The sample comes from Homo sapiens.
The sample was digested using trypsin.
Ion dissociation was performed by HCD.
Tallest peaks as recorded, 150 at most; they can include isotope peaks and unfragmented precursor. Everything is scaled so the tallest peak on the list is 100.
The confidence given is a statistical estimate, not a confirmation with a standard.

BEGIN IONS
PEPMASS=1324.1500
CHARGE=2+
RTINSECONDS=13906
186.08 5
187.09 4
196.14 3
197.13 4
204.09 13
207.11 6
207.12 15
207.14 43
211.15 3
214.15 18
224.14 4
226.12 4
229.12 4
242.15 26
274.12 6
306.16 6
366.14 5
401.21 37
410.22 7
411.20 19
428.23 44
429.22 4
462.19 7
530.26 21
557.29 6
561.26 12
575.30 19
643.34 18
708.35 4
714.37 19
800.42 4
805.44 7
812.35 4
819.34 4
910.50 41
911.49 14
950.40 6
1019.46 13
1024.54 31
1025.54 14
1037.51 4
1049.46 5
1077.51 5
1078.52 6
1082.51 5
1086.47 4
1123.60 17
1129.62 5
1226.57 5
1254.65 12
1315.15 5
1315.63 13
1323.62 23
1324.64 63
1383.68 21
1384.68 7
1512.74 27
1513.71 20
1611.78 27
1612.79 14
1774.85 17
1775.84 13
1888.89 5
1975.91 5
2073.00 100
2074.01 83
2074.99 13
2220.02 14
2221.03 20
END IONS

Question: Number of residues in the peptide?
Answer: Length: 22 residues.

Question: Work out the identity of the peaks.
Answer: int. PV = 197.13, a2 = 214.15, b2-18 = 224.14, int. VE = 229.12, b2 = 242.15, y3 = 401.21, b3-18 = 410.22, b3-17 = 411.20, b3 = 428.23, int. PSNY = 462.19, y4 = 530.26, b4-18 = 557.29, int. PSNYV = 561.26, b4 = 575.30, y5 = 643.34, y6 = 714.37, y8 = 910.50, b8-17 = 1019.46, y9 = 1024.54, y10 = 1123.60, y11 = 1254.65, p-18^2+ = 1315.15, p-17^2+ = 1315.63, y12 = 1383.68, y12 M+1 = 1384.68, y13 = 1512.74, y14 = 1611.78, y14 M+1 = 1612.79, y15 = 1774.85, y15 M+1 = 1775.84, y16 = 1888.89, y17 = 1975.91, y18 = 2073.00, y18 M+1 = 2074.01, y19 = 2220.02, y19 M+1 = 2221.03

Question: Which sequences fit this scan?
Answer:
1. QLWFPSNYVEEMVNPVALEPER	high

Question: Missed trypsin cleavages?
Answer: No missed sites.

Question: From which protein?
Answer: 1-phosphatidylinositol 4,5-bisphosphate phosphodiesterase gamma-1 (PLCG1, P19174), residues 838 to 859.